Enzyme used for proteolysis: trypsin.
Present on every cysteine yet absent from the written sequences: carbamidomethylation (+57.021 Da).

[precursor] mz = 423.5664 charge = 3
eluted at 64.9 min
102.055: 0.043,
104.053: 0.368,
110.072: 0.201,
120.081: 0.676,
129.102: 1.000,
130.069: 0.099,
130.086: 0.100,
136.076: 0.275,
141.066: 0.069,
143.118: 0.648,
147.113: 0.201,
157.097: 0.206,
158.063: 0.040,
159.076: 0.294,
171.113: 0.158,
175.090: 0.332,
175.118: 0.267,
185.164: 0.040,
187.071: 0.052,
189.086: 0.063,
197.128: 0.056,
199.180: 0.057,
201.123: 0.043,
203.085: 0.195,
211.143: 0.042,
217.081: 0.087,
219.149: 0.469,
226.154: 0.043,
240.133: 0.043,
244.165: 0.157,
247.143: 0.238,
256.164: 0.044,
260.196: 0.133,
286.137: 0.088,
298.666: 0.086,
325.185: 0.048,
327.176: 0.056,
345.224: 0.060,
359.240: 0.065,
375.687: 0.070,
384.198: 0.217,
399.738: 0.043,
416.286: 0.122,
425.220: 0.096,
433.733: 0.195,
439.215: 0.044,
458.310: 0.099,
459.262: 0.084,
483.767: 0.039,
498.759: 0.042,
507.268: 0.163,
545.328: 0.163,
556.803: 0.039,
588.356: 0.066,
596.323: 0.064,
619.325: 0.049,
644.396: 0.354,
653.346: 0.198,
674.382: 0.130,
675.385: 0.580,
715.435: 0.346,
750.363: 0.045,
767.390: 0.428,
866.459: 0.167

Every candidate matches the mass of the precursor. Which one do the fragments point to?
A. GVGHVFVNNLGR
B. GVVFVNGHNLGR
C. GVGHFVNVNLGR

B
b and y ions that find a matching peak: 5 for A, 15 for B and 5 for C.

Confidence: 0.99
Explained peaks: 110.072 [imm. H], 120.081 [imm. F], 129.102 [a2], 143.118 [int LG-CO], 157.097 [b2], 171.113 [int LG], 175.118 [y1], 219.149 [int VF-CO], 247.143 [int VF], 256.164 [b3], 298.666 [y5++], 327.176 [y6++], 345.224 [y3], 375.687 [y7-NH3++], 384.198 [y7++], 425.220 [y8-NH3++], 433.733 [y8++], 459.262 [y4], 498.759 [y9-NH3++], 507.268 [y9++], 556.803 [y10++], 596.323 [y5], 653.346 [y6], 750.363 [y7-NH3], 767.390 [y7], 866.459 [y8]